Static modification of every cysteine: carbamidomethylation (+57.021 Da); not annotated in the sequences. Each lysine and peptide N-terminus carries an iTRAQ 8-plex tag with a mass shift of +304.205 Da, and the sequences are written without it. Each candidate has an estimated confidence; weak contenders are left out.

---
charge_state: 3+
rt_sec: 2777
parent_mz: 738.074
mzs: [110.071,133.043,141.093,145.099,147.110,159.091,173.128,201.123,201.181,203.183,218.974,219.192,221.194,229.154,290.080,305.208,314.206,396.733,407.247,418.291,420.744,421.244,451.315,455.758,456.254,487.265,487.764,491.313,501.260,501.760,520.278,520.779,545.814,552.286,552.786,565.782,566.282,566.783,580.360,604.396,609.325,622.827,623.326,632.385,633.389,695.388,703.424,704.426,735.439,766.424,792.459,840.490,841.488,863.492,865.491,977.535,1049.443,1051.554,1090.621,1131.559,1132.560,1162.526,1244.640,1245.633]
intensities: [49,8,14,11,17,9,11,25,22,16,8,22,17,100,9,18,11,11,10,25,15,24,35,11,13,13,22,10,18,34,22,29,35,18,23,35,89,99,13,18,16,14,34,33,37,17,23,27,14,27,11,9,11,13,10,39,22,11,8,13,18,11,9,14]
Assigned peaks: [(451.315, "y1"), (580.360, "y2"), (695.388, "y3"), (766.424, "y4"), (865.491, "y5"), (1051.554, "y7"), (491.313, "b2"), (604.396, "b3"), (735.439, "b4"), (792.459, "b5"), (863.492, "b6"), (977.535, "b7"), (1090.621, "b8")]
Peptide: SVLMGANLAGEVADEK
Match probability: 0.99
Modified residues: only the fixed ones; Molecular formula: C81[13C]14H162N24[15N]2O31S; Backbone bonds with an ion: 13 of 15; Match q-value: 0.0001; Organism: Penaeus vannamei; Precursor neutral mass: 2211.200 Da; Peptide ends: one end was not made by the enzyme

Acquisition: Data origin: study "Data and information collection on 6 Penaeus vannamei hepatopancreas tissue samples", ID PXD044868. Origin (species): Penaeus vannamei. The sample: material: hepatopancreas; treatment: white spot syndrome virus infection; time: 12 h post infection. Proteins were digested with trypsin. The spectra were recorded on Q Exactive HF.